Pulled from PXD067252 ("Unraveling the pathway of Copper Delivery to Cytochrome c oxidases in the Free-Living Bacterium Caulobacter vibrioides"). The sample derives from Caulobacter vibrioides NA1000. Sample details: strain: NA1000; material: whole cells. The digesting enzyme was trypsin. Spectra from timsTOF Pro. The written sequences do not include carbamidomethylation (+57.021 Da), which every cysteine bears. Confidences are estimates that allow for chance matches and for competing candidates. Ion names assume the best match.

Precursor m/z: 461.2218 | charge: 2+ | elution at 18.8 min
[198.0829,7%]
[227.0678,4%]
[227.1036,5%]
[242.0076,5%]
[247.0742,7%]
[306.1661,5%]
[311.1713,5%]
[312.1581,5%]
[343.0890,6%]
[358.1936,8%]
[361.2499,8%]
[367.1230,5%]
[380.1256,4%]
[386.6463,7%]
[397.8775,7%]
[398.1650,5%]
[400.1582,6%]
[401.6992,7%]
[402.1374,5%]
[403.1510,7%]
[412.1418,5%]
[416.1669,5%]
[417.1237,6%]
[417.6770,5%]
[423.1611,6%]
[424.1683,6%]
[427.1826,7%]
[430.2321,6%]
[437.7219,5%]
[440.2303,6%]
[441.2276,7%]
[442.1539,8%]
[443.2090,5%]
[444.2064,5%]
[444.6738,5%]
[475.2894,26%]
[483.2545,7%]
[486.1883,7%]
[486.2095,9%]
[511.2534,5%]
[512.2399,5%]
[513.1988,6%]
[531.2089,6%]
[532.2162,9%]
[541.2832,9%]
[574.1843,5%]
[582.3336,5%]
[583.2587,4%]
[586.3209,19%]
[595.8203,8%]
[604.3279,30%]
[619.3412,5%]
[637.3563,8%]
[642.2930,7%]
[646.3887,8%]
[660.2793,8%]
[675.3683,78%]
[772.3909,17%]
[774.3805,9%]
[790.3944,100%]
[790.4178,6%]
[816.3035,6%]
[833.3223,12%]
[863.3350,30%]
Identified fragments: 361.2499 y3 +TLK; 475.2894 y4 +N; 604.3279 y5 +E; 675.3683 y6 +A; 790.3944 y7 +D; 247.0742 b2 +MD; 586.3209 y5-H2O; 772.3909 y7-H2O
Proposed sequence: MDAENTLK - near certain, 99%
Modified residues: none
Calculated mass: 920.4273 Da
Error: +1.9 ppm
Cleavages seen: 5 of 7
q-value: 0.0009
Protein match: NADH-ubiquinone oxidoreductase (CCNA_03538, A0A0H3CF78)
Position in protein: 1-8
Observed mass: 920.429 Da
Order not fixed by the main ion series: T6-K8